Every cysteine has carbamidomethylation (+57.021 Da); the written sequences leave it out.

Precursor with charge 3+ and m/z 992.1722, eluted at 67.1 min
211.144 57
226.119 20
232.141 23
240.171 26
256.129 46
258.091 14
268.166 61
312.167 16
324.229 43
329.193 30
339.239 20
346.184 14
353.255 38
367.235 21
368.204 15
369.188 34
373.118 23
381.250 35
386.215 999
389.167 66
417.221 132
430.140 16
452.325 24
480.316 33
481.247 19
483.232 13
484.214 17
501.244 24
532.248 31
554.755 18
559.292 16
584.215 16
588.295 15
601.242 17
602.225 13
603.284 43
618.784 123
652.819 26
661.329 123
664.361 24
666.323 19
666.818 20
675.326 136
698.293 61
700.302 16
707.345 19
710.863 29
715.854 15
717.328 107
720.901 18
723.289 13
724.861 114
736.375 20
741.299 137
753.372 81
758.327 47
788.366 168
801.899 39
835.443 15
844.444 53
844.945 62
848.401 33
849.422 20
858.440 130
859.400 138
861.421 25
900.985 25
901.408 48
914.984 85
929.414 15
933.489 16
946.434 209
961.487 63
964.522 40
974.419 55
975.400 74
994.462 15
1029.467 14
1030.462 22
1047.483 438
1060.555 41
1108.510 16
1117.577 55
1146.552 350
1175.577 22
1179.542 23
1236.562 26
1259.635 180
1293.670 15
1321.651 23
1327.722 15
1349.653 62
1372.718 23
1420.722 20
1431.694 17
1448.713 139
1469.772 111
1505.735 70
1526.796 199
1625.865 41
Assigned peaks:
int. PI	211.144
int. PQ	226.119
y2	232.141
b3-H2O	256.129
int. GPI	268.166
int. PII	324.229
y3	346.184
int. LVGP	367.235
int. GPII	381.250
b4	389.167
y4	417.221
y5	532.248
b10²⁺	554.755
y6	603.284
b12²⁺	618.784
b13-H2O²⁺	666.323
b13-NH3²⁺	666.818
b13²⁺	675.326
y7-NH3	700.302
b14-H2O²⁺	715.854
y7	717.328
b14²⁺	724.861
b15²⁺	753.372
y8	788.366
b16²⁺	801.899
b17²⁺	858.440
y9	859.400
b8-H2O	861.421
b18²⁺	914.984
y10-NH3	929.414
y10	946.434
b19²⁺	964.522
b9	994.462
y11-H2O	1029.467
y11-NH3	1030.462
y11	1047.483
b10	1108.510
y12	1146.552
b11	1179.542
b12	1236.562
y13	1259.635
y26²⁺	1293.670
a13	1321.651
b13	1349.653
y14	1372.718
a14	1420.722
b14-NH3	1431.694
b14	1448.713
y15	1469.772
b15	1505.735
y16	1526.796
y17	1625.865
Possible identities: {"SSVDPQKHDNAGLVGPIIVTSAANADANGR": "confident, 99%"}
Elemental formula: C124H204N40O45 | Precursor mass error: +1.5 ppm | Bond coverage: 21 of 29 | Species: Chlamydomonas reinhardtii | Neutral mass: 2973.495 Da | Residues whose order the peaks leave open: S1-D4, P5-D9, G29-R30

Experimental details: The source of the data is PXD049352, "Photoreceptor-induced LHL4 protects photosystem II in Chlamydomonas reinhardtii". The material is from Chlamydomonas reinhardtii. The study examines how the LHC-like protein LHL4, induced by UV-B and blue light photoreceptor signalling in Chlamydomonas reinhardtii, protects photosystem II under light stress. Crosslinking mass spectrometry was applied to LHL4-containing blue native gel bands from thylakoids to map its interaction with monomeric photosystem II core complexes. Mildly lysed cells crosslinked with DMTMM, thylakoids purified and separated by BN-PAGE; LHL4 bands excised, re-crosslinked, in-gel digested; 180 min LC gradient, Orbitrap Exploris 480, stepped HCD, charge 3-8. Proteolytic enzyme: trypsin. For these measurements the instrument was Orbitrap Exploris 480.